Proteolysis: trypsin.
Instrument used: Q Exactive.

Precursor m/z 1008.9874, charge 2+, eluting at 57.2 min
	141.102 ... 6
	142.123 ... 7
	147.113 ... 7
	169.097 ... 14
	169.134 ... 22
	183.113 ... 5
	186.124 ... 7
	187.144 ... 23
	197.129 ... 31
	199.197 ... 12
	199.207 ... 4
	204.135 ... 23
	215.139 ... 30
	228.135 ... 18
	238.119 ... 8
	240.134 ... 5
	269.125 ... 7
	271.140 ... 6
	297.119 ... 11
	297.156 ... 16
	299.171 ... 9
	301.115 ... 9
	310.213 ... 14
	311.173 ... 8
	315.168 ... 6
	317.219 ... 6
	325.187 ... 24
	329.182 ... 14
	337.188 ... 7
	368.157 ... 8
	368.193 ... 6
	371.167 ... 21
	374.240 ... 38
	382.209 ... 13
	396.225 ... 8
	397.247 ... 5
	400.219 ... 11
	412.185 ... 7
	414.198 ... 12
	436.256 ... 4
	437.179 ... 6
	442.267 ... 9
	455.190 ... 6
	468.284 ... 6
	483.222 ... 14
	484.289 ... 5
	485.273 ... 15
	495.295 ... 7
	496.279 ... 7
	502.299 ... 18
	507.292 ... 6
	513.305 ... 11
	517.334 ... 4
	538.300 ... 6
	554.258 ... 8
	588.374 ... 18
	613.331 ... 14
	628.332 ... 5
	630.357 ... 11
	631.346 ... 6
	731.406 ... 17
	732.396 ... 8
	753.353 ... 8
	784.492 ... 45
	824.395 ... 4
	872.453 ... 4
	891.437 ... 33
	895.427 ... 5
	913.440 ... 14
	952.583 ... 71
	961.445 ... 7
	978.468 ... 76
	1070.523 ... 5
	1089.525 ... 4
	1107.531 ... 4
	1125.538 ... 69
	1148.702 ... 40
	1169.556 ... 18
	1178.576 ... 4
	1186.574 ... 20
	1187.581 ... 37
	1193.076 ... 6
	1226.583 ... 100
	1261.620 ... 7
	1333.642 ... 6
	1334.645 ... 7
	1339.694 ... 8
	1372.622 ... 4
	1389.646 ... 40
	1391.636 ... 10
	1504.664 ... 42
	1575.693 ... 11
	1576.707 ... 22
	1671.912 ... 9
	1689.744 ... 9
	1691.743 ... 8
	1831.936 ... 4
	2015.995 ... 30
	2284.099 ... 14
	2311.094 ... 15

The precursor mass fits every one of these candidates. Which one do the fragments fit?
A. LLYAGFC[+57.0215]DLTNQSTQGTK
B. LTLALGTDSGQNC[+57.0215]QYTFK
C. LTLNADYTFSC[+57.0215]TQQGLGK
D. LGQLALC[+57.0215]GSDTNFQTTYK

Best fit: C
Matched b and y ions per candidate: 1 for A, 3 for B, 18 for C and 2 for D.

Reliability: 99%
Fragment assignments: y1 (147.113) | y2-H2O (186.124) | a2 (187.144) | b2-H2O (197.129) | y2 (204.135) | b2 (215.139) | internal-LN (228.135) | internal-LNA (299.171) | internal-NAD (301.115) | b3-H2O (310.213) | internal-TLN-H2O (311.173) | y3 (317.219) | internal-TLN (329.182) | y4 (374.240) | internal-TLNA (400.219) | internal-YTF (412.185) | internal-LNAD (414.198) | b4 (442.267) | y5-NH3 (485.273) | b5-H2O (495.295) | b5-NH3 (496.279) | y5 (502.299) | b5 (513.305) | y6-NH3 (613.331) | b6 (628.332) | y6 (630.357) | y7 (731.406) | y8 (891.437) | y9-NH3 (961.445) | y9 (978.468) | y10-H2O (1107.531) | y10 (1125.538) | y11 (1226.583) | y12-NH3 (1372.622) | y12 (1389.646) | y13 (1504.664) | y15 (1689.744)